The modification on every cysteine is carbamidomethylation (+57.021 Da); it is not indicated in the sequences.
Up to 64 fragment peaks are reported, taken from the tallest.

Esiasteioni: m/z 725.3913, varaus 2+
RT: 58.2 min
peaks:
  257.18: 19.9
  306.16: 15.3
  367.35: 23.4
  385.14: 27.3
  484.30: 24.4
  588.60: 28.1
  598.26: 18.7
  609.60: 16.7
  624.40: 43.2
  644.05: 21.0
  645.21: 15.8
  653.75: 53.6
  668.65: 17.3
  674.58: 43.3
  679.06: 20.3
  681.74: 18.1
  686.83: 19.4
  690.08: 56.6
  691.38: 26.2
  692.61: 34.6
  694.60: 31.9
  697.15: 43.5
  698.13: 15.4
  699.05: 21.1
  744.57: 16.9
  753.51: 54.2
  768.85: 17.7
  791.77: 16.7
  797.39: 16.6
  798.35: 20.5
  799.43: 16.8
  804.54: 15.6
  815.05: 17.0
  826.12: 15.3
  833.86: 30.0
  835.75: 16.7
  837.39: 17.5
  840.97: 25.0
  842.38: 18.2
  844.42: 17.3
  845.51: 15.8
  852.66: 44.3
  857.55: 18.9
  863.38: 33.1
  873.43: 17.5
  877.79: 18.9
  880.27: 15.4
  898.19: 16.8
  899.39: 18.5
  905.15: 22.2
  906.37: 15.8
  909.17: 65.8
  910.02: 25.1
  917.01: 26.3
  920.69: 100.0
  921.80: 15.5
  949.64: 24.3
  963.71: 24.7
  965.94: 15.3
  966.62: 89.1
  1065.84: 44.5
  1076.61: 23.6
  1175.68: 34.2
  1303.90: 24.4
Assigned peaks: {"y5": 624.40, "y6 +E": 753.51, "y7 +V": 852.66, "y8 +N": 966.62, "y9 +V": 1065.84, "b2 +(+27.99)-DL": 257.18, "b3 +Q": 385.14, "b4 +V": 484.30, "b5 +N": 598.26, "b8 +VEH": 963.71, "b9 +L": 1076.61, "b10 +V": 1175.68, "b11 +Q": 1303.90, "y8-NH3": 949.64, "b3-H2O": 367.35, "b10²⁺ or y10-H2O²⁺": 588.60}
Suggested sequence: (+27.99)-DLQVNVEHLVQK
Confidence in the match: favoured
Other possibilities: none
Observed mass: 1448.768 Da

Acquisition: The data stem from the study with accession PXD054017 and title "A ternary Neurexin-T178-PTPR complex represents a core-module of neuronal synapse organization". Species in the dataset: Mus musculus and Rattus norvegicus. Sample conditions: material: brain membrane fraction; treatment: affinity purification with anti-RTN4R; method: Orbitrap Elite, CID top10. Digestion protease: trypsin. The fragment scans are low resolution (about ±0.5 m/z).